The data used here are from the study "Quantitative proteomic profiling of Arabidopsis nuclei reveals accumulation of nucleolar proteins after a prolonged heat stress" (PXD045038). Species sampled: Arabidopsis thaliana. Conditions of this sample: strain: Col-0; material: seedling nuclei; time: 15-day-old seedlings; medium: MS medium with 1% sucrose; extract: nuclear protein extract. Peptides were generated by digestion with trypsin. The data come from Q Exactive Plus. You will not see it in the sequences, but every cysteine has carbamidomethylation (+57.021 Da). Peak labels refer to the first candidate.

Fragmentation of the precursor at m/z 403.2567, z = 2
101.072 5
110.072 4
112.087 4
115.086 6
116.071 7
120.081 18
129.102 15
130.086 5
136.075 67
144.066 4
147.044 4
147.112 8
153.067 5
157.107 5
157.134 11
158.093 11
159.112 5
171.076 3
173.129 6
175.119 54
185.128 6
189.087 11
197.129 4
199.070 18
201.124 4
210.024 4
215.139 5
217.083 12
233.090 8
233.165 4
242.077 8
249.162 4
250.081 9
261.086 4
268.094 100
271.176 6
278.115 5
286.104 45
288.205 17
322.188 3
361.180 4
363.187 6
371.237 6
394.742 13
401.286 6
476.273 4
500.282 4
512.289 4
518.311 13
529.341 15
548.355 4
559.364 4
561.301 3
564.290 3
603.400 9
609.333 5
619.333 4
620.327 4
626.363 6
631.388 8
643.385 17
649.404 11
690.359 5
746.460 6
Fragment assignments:
112.087 Imm-R-NH3
120.081 Imm-F
157.107 y1-H2O
158.093 y1-NH3
175.119 y1
271.176 y2-NH3
288.205 y2
371.237 b4
394.742 precursor-NH3^2
518.311 b5
603.400 a6
631.388 b6
Ranked matches:
1. KGKGFLR (0.30)
2. KGFGKLR (0.05)